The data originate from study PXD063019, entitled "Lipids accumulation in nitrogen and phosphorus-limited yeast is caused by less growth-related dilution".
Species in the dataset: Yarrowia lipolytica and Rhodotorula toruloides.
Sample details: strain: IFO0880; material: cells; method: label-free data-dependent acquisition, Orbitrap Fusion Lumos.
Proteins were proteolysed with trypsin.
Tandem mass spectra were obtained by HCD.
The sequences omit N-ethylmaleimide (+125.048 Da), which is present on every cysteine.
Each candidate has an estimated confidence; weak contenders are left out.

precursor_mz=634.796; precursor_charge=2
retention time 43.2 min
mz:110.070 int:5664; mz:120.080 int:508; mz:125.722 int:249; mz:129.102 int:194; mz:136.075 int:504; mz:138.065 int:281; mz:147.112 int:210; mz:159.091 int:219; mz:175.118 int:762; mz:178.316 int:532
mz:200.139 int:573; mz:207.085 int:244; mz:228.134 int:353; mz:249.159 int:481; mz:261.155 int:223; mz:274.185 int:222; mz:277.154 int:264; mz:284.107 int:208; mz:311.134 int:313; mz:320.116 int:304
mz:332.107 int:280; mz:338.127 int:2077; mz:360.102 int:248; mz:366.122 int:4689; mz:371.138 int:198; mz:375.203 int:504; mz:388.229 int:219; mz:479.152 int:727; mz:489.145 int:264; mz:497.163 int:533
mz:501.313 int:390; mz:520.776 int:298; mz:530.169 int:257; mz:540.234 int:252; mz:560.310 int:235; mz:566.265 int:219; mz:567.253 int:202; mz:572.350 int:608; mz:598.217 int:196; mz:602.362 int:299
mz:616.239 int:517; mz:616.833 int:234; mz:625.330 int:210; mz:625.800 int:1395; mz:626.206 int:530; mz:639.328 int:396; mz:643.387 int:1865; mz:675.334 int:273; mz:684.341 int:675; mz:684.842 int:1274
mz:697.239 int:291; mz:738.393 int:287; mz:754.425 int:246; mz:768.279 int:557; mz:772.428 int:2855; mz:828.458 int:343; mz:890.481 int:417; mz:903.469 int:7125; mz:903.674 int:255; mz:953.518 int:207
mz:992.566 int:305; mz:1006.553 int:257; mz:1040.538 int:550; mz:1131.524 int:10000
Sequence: HCMEAALNVR
Certainty: 0.99
Alternatives: none
Mods: only the fixed ones
Elemental formula: C52H85N17O16S2
Theoretical neutral mass: 1267.5802 Da
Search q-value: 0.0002
Observed mass: 1267.577 Da
Labelled peaks: 175.118: y1; 274.185: y2; 388.229: y3; 501.313: y4; 572.350: y5; 643.387: y6; 772.428: y7; 903.469: y8; 1131.524: y9; 566.265: y9²⁺; 366.122: b2; 497.163: b3; 626.206: b4; 697.239: b5; 768.279: b6; 754.425: y7-H2O; 479.152: b3-H2O; 338.127: a2; 332.107: internal-CM-CO; 360.102: internal-CM; 489.145: internal-CME; 110.070: imm. H
Another precursor seems to contribute: NLSDHVINISR, charge 2, m/z 634.34; its peaks: 228.134: b2; 567.253: b5; 602.362: y5; 953.518: y8; 1040.538: y9